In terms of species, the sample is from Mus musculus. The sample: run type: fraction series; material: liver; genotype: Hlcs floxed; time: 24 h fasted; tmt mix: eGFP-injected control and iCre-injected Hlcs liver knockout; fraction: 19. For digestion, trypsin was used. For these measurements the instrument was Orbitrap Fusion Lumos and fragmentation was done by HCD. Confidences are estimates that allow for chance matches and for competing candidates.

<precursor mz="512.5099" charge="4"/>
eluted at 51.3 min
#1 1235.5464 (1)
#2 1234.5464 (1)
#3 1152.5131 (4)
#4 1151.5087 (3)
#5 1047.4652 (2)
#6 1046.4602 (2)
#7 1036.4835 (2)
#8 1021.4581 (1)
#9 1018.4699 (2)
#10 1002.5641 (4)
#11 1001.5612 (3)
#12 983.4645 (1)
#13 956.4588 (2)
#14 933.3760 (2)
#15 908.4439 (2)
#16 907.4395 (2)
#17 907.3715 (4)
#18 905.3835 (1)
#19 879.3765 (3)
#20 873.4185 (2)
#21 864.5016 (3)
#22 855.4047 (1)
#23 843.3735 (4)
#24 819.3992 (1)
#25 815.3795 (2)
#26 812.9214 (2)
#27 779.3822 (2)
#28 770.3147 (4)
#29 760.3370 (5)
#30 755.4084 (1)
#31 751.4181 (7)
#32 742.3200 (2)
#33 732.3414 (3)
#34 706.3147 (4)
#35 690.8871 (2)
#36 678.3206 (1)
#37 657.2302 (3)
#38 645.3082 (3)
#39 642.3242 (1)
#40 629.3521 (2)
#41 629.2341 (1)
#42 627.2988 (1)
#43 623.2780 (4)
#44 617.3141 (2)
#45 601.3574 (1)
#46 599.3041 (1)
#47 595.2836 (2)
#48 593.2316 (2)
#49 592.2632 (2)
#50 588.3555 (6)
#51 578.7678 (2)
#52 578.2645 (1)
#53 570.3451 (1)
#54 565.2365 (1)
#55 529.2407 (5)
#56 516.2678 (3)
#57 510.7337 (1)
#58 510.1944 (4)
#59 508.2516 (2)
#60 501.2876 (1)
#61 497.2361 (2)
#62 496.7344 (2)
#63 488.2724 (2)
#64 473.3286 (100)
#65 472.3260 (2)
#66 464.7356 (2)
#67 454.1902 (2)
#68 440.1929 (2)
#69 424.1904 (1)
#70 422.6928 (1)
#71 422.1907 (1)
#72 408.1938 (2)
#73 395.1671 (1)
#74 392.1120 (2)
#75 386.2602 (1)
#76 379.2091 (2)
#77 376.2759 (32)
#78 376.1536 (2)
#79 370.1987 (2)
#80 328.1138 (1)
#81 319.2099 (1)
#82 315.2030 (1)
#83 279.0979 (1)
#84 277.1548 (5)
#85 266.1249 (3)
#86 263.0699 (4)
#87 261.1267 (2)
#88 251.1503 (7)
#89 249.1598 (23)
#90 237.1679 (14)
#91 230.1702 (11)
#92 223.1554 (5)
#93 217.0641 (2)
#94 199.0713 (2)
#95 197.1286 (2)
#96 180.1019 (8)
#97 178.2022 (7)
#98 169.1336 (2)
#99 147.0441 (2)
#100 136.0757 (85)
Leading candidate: YLM[+15.9949]DEGAHLHIYDPK[+229.1629]
Certainty: probable, 95%
Modified residues: oxidation on M3 and a TMT 6/10/11-plex tag on K15
Theoretical neutral mass: 2046.0084 Da
Explained intensity: 70%
Bonds covered: 9 of 14
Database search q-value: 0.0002
Source protein: UDP-glucose 6-dehydrogenase (Ugdh, O70475)
Taxon: Mus musculus
Precursor neutral mass: 2046.010 Da
Peaks accounted for: 136.0757 = immonium Y; 223.1554 = internal HL-CO; 230.1702 = cleaved tag; 237.1679 = y2++; 249.1598 = a2+; 251.1503 = internal HL; 261.1267 = internal LM[+15.9949]; 263.0699 = internal M[+15.9949]D; 266.1249 = internal GAH; 277.1548 = b2+; 279.0979 = internal YD; 376.1536 = internal LM[+15.9949]D; 376.2759 = y1+; 379.2091 = internal GAHL; 392.1120 = internal M[+15.9949]DE; 395.1671 = internal EGAH; 424.1904 = b3+; 473.3286 = y2+; 501.2876 = y6++; 508.2516 = parent-NH3++++; 529.2407 = internal HIYD; 570.3451 = y3-H2O+; 588.3555 = y3+; 592.2632 = b10++; 751.4181 = y4+; 864.5016 = y5+; 905.3835 = a8+; 933.3760 = b8+; 1001.5612 = y6+; 1002.5641 = y6+ 13C; 1018.4699 = a9+; 1046.4602 = b9+; 1047.4652 = b9+ 13C